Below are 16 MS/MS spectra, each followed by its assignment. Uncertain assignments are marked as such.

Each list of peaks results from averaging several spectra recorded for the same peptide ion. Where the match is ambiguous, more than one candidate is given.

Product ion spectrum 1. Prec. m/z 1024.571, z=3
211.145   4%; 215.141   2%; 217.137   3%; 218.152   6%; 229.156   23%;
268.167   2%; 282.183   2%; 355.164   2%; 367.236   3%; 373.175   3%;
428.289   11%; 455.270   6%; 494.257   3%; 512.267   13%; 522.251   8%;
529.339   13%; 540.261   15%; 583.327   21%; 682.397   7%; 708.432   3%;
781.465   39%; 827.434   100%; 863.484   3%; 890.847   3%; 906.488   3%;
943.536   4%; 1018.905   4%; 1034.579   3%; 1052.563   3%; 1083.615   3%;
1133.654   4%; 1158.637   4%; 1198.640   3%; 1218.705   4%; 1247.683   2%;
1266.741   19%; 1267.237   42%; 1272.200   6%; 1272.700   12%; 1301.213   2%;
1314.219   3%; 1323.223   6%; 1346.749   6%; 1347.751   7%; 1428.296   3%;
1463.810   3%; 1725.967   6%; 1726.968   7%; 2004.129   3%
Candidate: LMASHPGLVVELVPMVTRGDVILDTPLAK
Estimated confidence: 0.90
Modifications: none
Share of listed intensity explained: 44%
Species: Escherichia coli
Peak annotations:
1267.24: y24++ isotope
1266.74: y24++
540.26: b5
512.27: a5
529.34: y5
1272.70: b24++ isotope
428.29: y4
522.25: b5-H2O
1347.75: b13 isotope
1726.97: y16 isotope
1346.75: b13
1725.97: y16
218.15: y2
1272.20: b24++
1018.91: precursor-NH3+++
1314.22: b25-NH3++
217.14: a2
1083.62: y20++
906.49: b9
863.48: y16++
367.24: internal PGLV
282.18: internal PLA
268.17: internal PGL
1247.68: b12

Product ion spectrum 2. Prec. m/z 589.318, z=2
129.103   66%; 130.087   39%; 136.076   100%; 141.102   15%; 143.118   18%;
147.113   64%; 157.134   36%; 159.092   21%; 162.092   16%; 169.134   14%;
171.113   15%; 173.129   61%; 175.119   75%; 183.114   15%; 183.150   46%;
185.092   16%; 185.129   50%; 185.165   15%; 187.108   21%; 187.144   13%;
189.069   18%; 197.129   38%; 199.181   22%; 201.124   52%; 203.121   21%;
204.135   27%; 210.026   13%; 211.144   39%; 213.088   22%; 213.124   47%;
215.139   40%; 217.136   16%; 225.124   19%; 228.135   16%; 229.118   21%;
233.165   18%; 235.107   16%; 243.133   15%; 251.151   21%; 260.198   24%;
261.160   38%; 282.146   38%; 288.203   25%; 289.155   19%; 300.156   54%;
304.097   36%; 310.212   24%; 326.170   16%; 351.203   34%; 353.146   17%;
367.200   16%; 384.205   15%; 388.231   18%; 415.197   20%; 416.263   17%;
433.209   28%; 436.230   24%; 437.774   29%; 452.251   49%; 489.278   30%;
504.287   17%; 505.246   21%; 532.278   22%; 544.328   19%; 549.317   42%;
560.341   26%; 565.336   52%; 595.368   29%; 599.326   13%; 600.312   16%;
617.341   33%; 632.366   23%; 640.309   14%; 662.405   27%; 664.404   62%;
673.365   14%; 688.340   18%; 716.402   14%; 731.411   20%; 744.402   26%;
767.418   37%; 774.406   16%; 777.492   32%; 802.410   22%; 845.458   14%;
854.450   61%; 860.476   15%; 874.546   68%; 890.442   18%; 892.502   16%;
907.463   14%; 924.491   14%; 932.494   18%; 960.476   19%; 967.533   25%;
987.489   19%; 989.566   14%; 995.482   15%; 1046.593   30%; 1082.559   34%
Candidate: MGDPLVLTFGK
Estimated confidence: 0.99
Modifications: none
Share of listed intensity explained: 25%
Species: Escherichia coli
Peak annotations:
874.55: y8
129.10: y1-H2O
147.11: y1
664.40: y6
565.34: y5
452.25: y4
130.09: y1-NH3
304.10: b3
351.20: y3
777.49: y7
1046.59: y10
437.77: y8++
204.14: y2
310.21: internal PLV
187.11: y2-NH3
189.07: b2
326.17: internal DPL
989.57: y9

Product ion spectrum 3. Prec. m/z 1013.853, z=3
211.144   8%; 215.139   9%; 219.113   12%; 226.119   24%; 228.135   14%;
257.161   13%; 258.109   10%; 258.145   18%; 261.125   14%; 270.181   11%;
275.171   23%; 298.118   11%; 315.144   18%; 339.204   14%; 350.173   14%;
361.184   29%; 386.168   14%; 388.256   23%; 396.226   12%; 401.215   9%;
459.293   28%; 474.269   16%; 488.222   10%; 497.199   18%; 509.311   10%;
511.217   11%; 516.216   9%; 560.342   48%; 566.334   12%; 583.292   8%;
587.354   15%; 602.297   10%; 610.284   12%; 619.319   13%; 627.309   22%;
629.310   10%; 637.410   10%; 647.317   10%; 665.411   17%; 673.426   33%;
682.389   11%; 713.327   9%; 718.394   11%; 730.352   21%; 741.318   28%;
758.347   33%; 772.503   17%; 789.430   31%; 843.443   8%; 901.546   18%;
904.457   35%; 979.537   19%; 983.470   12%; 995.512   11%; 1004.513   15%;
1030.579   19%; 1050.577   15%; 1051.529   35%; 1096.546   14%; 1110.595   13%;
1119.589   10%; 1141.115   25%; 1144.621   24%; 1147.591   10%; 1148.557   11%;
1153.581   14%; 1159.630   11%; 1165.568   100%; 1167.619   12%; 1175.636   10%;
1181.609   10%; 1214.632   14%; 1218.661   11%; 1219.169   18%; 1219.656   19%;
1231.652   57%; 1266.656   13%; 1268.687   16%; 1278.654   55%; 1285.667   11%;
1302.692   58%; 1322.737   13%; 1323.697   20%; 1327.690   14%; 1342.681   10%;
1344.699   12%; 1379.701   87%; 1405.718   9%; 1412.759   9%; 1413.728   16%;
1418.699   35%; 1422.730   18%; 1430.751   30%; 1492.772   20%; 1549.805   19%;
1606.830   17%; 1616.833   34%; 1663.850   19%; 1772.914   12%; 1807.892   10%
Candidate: LQDGN(deam)VMPQLGLGVWQASNEEVITAIQK
Estimated confidence: 0.80
Runners-up: LQDGNVMPQLGLGVWQ(deam)ASNEEVITAIQK (confidence 0.10); LQDGNVMPQ(deam)LGLGVWQASNEEVITAIQK (confidence 0.05)
Positional isomers that this scan does not fully resolve.
Species: Escherichia coli
Peak annotations (first sequence):
1302.69: y12
1231.65: y11
560.34: y5
1616.83: y14
673.43: y6
1430.75: y13
459.29: y4
741.32: b7-H2O
1141.12: y21++
1144.62: y10
275.17: y2
388.26: y3
1030.58: y9
258.15: y2-NH3
901.55: y8
772.50: y7
1413.73: y13-NH3
1214.63: y11-NH3
339.20: internal PQL
228.14: internal GLG
257.16: y2-H2O
1772.91: y16
566.33: internal PQLGLG
610.28: b6-H2O
396.23: internal PQLG
511.22: b5-H2O
1285.67: y12-NH3
270.18: internal LGV
509.31: internal PQLGL
1405.72: b14-H2O

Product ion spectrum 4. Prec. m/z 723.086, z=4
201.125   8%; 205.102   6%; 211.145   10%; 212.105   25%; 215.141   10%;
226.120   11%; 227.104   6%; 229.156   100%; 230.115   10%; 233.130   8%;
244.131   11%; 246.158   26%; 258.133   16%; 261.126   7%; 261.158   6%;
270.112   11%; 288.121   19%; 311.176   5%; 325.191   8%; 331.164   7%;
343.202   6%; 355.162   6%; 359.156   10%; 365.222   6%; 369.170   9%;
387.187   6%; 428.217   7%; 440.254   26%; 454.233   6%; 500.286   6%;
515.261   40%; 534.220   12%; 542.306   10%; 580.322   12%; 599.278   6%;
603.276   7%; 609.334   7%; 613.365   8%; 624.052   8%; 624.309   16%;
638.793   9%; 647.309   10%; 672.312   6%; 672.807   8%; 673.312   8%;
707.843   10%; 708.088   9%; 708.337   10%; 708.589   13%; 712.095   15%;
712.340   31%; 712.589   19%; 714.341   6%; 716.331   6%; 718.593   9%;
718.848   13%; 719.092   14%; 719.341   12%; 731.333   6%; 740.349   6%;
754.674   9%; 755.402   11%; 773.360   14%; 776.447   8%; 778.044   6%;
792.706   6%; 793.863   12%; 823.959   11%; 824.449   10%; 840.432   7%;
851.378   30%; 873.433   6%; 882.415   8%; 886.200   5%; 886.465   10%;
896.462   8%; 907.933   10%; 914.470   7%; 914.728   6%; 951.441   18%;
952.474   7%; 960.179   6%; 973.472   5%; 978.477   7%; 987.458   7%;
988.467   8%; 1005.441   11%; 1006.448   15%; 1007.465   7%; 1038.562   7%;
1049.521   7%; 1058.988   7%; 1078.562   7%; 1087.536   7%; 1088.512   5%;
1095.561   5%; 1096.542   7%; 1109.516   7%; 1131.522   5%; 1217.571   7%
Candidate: LTEKDGEVTDFNFSGFEVTPADWER
Estimated confidence: 0.60
Runners-up: none of these (confidence 0.40)
Peak annotations:
719.09: precursor-NH3++++ isotope
773.36: b7
718.85: precursor-NH3++++
719.34: precursor-NH3++++ 2nd isotope
215.14: b2
718.59: precursor-H2O++++
1217.57: b11-H2O
428.22: b8-NH3++
1058.99: b19++
740.35: b13-NH3++
387.19: b7++
1088.51: b10
973.47: b9

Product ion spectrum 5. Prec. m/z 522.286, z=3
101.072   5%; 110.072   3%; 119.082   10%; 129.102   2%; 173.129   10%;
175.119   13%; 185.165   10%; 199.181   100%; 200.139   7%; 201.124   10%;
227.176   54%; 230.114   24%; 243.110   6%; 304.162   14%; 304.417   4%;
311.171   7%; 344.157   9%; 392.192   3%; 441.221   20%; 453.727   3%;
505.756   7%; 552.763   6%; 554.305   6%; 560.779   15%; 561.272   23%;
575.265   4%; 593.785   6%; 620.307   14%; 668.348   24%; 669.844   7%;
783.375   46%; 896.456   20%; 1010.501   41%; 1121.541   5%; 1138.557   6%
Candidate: LLVTQNIDNLHER
Estimated confidence: 0.99
Modifications: none
Share of listed intensity explained: 89%
Species: Escherichia coli
Peak annotations:
199.18: a2
227.18: b2
783.38: y6
1010.50: y8
230.11: internal TQ
668.35: y5
561.27: y9-NH3++
896.46: y7
441.22: y3
560.78: y9-H2O++
304.16: y2
620.31: y10++
175.12: y1
173.13: internal VT-CO
201.12: internal VT
344.16: internal TQN
505.76: y8++
669.84: y11++
1138.56: y9
554.31: y4
243.11: internal QN
1121.54: y9-NH3
101.07: imm Q
392.19: y6++
110.07: imm H

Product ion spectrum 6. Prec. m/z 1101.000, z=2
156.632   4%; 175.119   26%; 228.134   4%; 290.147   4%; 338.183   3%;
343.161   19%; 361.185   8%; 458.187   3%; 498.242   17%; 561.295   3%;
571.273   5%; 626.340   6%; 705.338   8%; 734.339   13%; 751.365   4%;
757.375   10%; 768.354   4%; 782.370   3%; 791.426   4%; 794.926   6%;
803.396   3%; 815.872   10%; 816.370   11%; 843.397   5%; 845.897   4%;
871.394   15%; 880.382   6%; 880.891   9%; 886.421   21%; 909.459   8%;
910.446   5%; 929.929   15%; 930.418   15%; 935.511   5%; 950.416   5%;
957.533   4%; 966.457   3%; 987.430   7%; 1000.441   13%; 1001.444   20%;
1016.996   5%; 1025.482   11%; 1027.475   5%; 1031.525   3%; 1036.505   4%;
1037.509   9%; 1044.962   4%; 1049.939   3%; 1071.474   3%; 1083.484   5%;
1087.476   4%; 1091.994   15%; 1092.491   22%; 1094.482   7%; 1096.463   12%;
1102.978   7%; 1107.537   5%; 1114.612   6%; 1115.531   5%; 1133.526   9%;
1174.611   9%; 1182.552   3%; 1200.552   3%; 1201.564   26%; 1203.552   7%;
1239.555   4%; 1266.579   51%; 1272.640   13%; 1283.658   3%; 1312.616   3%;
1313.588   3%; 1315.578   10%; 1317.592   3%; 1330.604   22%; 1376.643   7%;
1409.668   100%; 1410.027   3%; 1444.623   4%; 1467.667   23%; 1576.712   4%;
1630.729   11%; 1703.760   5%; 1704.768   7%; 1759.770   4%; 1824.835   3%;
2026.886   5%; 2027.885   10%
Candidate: LNDVEYHESIDEMKHADR
Estimated confidence: 0.99
Modifications: none
Share of listed intensity explained: 53%
Species: Escherichia coli
Peak annotations:
175.12: y1
1201.56: y10
1467.67: y12
1092.49: precursor-NH3++
1330.60: y11
886.42: y7
1001.44: y8
343.16: b3
498.24: y4
929.93: y15++
871.39: b7
1091.99: precursor-H2O++
930.42: y15++ isotope
734.34: b6
1000.44: b8
816.37: y13++ isotope
1630.73: y13
757.38: y6
815.87: y13++
2027.89: b17 isotope
1315.58: b11
880.89: y14++ isotope
361.19: y3
1704.77: b14 isotope
987.43: y16++
626.34: y5
880.38: y14++
571.27: b5
2026.89: b17
843.40: a7
1703.76: b14
290.15: y2
1759.77: y14
1087.48: b9
1444.62: b12
228.13: b2
1182.55: b10-H2O
458.19: internal NDVE
1200.55: b10
1313.59: y11-NH3

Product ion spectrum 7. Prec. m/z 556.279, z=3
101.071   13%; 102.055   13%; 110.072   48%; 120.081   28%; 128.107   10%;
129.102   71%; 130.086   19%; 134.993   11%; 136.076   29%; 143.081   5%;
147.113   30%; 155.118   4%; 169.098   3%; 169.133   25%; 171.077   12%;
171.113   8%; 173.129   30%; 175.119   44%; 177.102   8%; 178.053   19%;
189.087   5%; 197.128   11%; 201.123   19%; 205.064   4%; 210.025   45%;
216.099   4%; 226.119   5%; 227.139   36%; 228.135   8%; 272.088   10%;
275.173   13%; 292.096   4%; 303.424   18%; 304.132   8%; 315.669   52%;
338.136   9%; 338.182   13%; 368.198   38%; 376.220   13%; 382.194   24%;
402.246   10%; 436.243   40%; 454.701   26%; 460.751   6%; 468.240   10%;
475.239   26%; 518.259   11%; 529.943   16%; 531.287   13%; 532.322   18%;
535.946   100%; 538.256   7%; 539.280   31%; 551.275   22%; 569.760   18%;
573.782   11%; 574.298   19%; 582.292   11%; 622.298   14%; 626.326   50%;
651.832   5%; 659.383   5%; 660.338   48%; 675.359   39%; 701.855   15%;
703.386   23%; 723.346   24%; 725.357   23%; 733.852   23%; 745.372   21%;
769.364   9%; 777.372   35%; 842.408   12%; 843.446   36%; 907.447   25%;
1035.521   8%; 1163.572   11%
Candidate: LSM(ox)GVQDFNKEVQR
Estimated confidence: 0.99
Modifications: oxidation on M3
Share of listed intensity explained: 25%
Species: Escherichia coli
Peak annotations:
660.34: y11++
175.12: y1
777.37: y13++
173.13: a2
120.08: imm F
733.85: y12++
745.37: y13-CH4SO++
201.12: b2
701.86: y12-CH4SO++
101.07: imm Q
102.06: imm E
531.29: y4
582.29: y9++
573.78: y9-NH3++
518.26: y8++
1163.57: y9
402.25: y3
304.13: internal M(ox)GV
1035.52: y8
460.75: y7++
659.38: y5
651.83: y11-NH3++
292.10: internal SM(ox)G

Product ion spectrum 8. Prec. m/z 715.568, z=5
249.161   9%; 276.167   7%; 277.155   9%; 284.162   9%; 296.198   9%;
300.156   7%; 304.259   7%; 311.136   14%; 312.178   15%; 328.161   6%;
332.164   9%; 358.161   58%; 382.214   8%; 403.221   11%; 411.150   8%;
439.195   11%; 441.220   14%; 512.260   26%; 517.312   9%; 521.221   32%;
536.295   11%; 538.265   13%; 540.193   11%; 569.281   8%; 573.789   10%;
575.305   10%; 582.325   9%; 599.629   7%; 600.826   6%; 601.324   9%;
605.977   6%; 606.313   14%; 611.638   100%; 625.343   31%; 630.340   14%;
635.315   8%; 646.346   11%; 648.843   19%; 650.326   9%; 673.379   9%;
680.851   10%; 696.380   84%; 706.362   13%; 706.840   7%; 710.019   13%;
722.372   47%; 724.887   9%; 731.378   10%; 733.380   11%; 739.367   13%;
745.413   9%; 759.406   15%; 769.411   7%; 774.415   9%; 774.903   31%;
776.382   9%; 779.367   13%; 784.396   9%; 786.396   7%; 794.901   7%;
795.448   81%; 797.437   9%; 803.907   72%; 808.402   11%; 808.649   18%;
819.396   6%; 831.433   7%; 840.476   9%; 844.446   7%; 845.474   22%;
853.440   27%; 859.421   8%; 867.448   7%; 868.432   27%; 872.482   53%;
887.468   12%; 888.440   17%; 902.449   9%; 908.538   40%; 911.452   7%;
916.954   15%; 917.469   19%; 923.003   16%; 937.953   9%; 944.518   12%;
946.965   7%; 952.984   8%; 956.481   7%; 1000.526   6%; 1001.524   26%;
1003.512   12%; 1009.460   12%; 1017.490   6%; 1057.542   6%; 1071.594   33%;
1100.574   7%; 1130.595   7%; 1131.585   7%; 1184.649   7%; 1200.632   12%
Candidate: MLPIAAN(deam)YRGNGGWIM(ox)NIRDLEYLVALAEHR
Estimated confidence: 0.50
Runners-up: M(ox)LPIAANYRGN(deam)GGWIMNIRDLEYLVALAEHR (confidence 0.30); M(ox)LPIAAN(deam)YRGNGGWIMNIRDLEYLVALAEHR (confidence 0.05); none of these (confidence 0.15)
Positional isomers that this scan does not fully resolve.
Peak annotations (first sequence):
696.38: y6
795.45: y7
358.16: internal DLE
908.54: y8
1071.59: y9
521.22: internal DLEY
625.34: y5
512.26: y4
648.84: y11-NH3++
312.18: y2
441.22: y3
706.36: y12-NH3++
1200.63: y10
536.30: y9++
808.40: b15++
601.32: y10++ isotope
840.48: y14-H2O++
600.83: y10++

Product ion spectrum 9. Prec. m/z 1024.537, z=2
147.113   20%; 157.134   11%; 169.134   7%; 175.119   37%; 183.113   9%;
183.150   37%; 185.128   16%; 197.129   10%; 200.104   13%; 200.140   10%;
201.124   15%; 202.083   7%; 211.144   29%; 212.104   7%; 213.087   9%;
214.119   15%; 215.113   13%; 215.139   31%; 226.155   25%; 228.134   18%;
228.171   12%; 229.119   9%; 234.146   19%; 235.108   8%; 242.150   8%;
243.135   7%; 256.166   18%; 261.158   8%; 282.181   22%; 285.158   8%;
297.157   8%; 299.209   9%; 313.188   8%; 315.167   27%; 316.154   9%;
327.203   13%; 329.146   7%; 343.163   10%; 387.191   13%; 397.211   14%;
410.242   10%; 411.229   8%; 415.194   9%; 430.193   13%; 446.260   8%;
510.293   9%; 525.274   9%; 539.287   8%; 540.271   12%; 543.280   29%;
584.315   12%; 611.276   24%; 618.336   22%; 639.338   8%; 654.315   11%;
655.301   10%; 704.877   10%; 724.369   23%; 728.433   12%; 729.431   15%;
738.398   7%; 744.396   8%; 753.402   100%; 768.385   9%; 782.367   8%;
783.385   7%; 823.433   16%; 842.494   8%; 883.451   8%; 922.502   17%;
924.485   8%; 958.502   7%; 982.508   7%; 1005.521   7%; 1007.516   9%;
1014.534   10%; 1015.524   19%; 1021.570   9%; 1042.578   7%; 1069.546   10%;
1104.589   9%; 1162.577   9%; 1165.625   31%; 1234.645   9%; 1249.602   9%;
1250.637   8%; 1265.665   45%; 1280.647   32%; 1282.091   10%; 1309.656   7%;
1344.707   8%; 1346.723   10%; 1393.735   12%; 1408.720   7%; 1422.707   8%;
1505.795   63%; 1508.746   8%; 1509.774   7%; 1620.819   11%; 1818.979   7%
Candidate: LSNLDPKDGSVVVLGYTDR
Estimated confidence: 0.99
Modifications: none
Share of listed intensity explained: 39%
Species: Escherichia coli
Peak annotations:
753.40: y14++
1505.80: y14
175.12: y1
1280.65: y12
1165.63: y11
543.28: b5
315.17: b3
611.28: y5
724.37: y6
1015.52: precursor-H2O++
922.50: y8
823.43: y7
201.12: b2
430.19: internal SNLD
1620.82: y15
410.24: b4-H2O
704.88: y13++
343.16: internal NLD
1021.57: y9
525.27: b5-H2O
183.11: b2-H2O
411.23: b4-NH3
297.16: b3-H2O
744.40: y14-H2O++
883.45: b8
924.49: y17++

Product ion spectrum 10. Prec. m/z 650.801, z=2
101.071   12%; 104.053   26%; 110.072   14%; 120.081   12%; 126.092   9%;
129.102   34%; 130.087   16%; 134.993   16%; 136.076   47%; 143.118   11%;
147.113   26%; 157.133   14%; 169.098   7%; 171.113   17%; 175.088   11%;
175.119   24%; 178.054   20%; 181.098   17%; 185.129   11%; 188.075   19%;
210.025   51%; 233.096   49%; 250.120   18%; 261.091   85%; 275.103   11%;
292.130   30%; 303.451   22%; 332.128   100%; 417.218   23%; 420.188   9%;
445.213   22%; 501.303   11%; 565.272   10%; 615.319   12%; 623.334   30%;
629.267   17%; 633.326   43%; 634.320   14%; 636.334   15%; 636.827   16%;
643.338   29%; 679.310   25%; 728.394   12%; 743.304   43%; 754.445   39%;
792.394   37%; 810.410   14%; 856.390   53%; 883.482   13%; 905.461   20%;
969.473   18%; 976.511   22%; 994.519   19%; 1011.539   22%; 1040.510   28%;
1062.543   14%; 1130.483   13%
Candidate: MEAIINSM(ox)TM(ox)K
Estimated confidence: 0.99
Modifications: oxidation on M8 and oxidation on M10
Share of listed intensity explained: 47%
Species: Escherichia coli
Peak annotations:
332.13: b3
261.09: b2
856.39: y7
233.10: a2
743.30: y6
792.39: y7-CH4SO
129.10: y1-H2O
1040.51: y9
147.11: y1
104.05: imm M
679.31: y6-CH4SO
417.22: a4
976.51: y9-CH4SO
445.21: b4
969.47: y8
629.27: y5
130.09: y1-NH3
565.27: y5-CH4SO
420.19: y7-NH3++

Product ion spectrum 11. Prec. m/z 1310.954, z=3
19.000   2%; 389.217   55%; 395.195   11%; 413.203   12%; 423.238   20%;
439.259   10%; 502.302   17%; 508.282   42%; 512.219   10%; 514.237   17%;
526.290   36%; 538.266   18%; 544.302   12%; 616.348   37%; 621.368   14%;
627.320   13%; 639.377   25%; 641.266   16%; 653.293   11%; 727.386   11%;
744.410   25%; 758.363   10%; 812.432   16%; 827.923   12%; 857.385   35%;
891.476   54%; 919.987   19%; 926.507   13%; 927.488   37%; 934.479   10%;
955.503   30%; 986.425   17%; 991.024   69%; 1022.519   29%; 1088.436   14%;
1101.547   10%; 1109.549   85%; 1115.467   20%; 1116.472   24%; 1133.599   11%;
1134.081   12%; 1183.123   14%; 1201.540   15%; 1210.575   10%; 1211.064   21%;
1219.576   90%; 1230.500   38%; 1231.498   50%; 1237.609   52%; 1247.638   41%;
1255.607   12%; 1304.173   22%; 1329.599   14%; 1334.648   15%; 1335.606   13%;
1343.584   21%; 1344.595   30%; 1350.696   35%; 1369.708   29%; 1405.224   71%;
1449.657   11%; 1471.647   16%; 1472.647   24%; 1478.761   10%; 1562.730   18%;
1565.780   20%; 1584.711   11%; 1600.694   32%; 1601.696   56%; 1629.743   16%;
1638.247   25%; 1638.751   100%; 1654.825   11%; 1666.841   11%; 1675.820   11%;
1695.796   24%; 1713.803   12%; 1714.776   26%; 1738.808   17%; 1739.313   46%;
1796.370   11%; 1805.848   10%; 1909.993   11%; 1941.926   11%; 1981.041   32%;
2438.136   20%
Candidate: LREGQLDDKEIEIDLAAAPMGVEIMAPPGMEEM(ox)TSQ
Estimated confidence: 0.45
Runners-up: LREGQLDDKEIEIDLAAAPMGVEIMAPPGM(ox)EEMTSQ (confidence 0.45)
Positional isomers that this scan does not fully resolve.
Species: Escherichia coli
Peak annotations (first sequence):
1405.22: b26++
991.02: b18++
1247.64: b23++
1981.04: b18
955.50: b17++
1369.71: b25++
1304.17: b24++
919.99: b16++
812.43: b7
1183.12: b22++
827.92: b14++
1654.83: b14
1133.60: b21++
1909.99: b17
Likely also present: ETILSLPGSEWEKEDYLNLIEQLDEEGFDDFTR/3 at m/z 1310.95, with y3 423.24, y4 538.27, b5 544.30, y5 653.29, y7 857.39, y8 986.43, y9 1115.47, y10 1230.50, y11 1343.58, y12 1471.65, y13 1600.69

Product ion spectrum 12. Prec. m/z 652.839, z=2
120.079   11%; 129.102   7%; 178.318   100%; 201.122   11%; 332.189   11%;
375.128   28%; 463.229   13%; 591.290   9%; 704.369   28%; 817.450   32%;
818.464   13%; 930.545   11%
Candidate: MDQIILQMGQK
Estimated confidence: 0.99
Modifications: none
Share of listed intensity explained: 56%
Species: Escherichia coli
Peak annotations:
817.45: y7
375.13: b3
704.37: y6
463.23: y4
818.46: y7 isotope
930.55: y8
332.19: y3
591.29: y5
129.10: y1-H2O

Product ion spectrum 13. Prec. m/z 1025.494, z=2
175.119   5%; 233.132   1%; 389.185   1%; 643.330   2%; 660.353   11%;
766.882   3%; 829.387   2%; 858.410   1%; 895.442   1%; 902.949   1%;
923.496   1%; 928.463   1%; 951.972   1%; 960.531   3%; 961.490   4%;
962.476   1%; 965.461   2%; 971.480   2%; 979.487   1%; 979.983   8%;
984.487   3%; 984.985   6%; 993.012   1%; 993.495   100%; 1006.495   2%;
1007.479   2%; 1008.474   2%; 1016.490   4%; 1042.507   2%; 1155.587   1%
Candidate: M(ox)IQEQTMLNVADNSGARR
Estimated confidence: 0.90
Modifications: oxidation on M1
Share of listed intensity explained: 77%
Species: Escherichia coli
Peak annotations:
993.50: precursor-CH4SO++
660.35: y6
175.12: y1
1016.49: precursor-H2O++
766.88: y14++
1042.51: y10-NH3
829.39: y8-NH3
643.33: y6-NH3
389.19: b3
951.97: y17++
1155.59: y11-NH3
233.13: a2
928.46: y9-NH3
895.44: y16++

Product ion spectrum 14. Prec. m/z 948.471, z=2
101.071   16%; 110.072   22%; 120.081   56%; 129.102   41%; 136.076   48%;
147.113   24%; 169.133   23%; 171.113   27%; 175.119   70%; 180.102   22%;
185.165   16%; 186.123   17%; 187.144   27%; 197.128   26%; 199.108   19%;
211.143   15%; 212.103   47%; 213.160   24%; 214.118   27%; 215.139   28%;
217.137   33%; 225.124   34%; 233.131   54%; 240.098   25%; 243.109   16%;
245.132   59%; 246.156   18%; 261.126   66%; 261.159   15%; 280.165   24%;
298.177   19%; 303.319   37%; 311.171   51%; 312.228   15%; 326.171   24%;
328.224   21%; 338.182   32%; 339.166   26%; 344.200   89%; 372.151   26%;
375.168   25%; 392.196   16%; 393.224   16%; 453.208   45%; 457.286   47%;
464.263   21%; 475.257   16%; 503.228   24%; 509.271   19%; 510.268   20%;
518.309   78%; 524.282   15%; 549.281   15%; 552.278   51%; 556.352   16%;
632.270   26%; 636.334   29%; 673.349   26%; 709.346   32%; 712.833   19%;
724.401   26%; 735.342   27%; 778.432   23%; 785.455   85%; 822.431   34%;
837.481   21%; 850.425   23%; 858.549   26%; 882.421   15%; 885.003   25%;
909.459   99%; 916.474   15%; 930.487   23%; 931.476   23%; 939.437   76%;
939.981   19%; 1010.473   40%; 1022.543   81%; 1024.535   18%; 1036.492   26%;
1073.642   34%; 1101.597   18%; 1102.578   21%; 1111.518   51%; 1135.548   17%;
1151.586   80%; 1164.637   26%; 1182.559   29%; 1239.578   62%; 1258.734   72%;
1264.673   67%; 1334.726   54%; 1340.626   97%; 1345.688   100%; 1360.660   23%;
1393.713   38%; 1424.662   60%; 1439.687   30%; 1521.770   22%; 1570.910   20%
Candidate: M(ox)LNQELELSLNMAFAR
Estimated confidence: 0.99
Modifications: oxidation on M1
Share of listed intensity explained: 28%
Species: Escherichia coli
Peak annotations:
909.46: y8
1022.54: y9
1151.59: y10
175.12: y1
1264.67: y11
261.13: b2
120.08: imm F
233.13: a2
311.17: b3-CH4SO
1393.71: y12
822.43: y7
709.35: y6
197.13: b2-CH4SO
372.15: internal NQE
632.27: b5
375.17: b3
503.23: b4
1521.77: y13
464.26: y4
246.16: y2
393.22: y3
101.07: imm Q
916.47: precursor-CH4SO++

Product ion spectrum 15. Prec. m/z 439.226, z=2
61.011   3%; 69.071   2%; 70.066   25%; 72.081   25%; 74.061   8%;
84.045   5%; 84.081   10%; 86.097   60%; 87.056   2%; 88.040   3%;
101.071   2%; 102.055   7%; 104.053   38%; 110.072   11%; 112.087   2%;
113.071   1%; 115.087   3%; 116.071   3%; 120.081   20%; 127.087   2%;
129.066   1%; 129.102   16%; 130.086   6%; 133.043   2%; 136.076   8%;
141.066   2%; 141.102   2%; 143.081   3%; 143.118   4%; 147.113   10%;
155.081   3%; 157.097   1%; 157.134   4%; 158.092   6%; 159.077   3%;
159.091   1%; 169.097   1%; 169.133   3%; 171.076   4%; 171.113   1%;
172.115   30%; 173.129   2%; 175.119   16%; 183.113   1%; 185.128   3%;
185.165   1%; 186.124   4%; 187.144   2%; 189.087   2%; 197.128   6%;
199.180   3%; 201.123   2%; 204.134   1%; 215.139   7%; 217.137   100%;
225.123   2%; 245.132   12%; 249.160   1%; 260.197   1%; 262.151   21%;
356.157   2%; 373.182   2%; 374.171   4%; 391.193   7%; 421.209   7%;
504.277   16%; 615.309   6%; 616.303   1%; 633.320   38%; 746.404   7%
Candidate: MIEIESR
Estimated confidence: 0.99
Modifications: none
Share of listed intensity explained: 56%
Species: Escherichia coli
Peak annotations:
217.14: a2
86.10: imm L/I
104.05: imm M
633.32: y5
262.15: y2
175.12: y1
504.28: y4
245.13: b2
391.19: y3
102.06: imm E
746.40: y6
615.31: y5-H2O
158.09: y1-NH3
84.05: imm E-H2O
374.17: b3
112.09: imm R-NH3
373.18: y3-H2O
616.30: b5

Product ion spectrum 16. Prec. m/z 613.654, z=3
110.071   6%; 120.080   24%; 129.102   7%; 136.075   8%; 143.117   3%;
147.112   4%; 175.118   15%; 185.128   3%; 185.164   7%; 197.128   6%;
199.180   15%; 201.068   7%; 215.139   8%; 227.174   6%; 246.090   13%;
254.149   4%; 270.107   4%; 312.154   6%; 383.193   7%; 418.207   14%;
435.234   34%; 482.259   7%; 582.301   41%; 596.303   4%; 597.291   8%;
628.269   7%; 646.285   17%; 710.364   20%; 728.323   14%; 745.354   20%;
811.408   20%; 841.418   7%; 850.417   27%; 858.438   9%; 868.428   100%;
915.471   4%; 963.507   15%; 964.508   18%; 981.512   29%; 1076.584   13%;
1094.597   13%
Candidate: MNADTLVLLGTQFPYR
Estimated confidence: 0.99
Modifications: none
Share of listed intensity explained: 87%
Species: Escherichia coli
Peak annotations:
868.43: y7
582.30: y4
435.23: y3
981.51: y8
850.42: y7-H2O
120.08: imm F
745.35: b7
710.36: y5
811.41: y6
964.51: y8-H2O isotope
646.29: b6
963.51: y8-H2O
175.12: y1
199.18: internal LL-CO
728.32: b7-NH3
418.21: y3-NH3
1076.58: y9-H2O
1094.60: y9
246.09: b2
858.44: b8
136.08: imm Y
215.14: internal TL
841.42: b8-NH3
628.27: b6-H2O
482.26: y8-H2O++
197.13: internal TL-H2O
227.17: internal LL

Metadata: Biological source: Escherichia coli. The experiment used HCD for fragmentation.